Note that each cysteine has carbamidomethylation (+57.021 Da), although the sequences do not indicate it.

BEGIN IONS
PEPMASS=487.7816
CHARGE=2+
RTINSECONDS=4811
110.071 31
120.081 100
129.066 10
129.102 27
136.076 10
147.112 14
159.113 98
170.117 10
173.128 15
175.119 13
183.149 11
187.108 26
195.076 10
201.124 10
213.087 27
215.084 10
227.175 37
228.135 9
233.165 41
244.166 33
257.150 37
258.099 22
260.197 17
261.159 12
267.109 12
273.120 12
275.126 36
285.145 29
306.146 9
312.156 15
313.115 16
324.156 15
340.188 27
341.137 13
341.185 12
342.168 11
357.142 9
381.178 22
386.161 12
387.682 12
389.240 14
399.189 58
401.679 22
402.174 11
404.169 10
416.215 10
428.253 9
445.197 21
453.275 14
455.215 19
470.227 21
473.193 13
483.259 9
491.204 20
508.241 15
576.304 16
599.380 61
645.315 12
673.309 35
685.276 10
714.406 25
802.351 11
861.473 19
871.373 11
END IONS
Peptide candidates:
1. IFDPIEIK (confidence 0.99)
Molecular formula: C47H75N9O13
Monoisotopic mass: 973.5484 Da
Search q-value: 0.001
Observed mass: 973.549 Da
Assignments: 147.112 y1, 260.197 y2, 389.240 y3, 599.380 y5, 714.406 y6, 861.473 y7, 261.159 b2, 129.102 y1-H2O, 233.165 a2, 340.188 internal PIE, 453.275 internal PIEI, 455.215 internal DPIE, 120.081 imm. F

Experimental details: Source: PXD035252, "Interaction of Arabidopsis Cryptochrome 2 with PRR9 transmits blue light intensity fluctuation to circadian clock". organism=Arabidopsis thaliana. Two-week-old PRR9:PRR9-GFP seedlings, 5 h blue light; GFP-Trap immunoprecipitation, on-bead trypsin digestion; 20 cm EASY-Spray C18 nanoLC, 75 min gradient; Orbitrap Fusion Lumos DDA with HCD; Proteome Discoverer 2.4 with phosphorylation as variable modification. enzyme=trypsin. Run on Orbitrap Fusion Lumos, fragmented with HCD.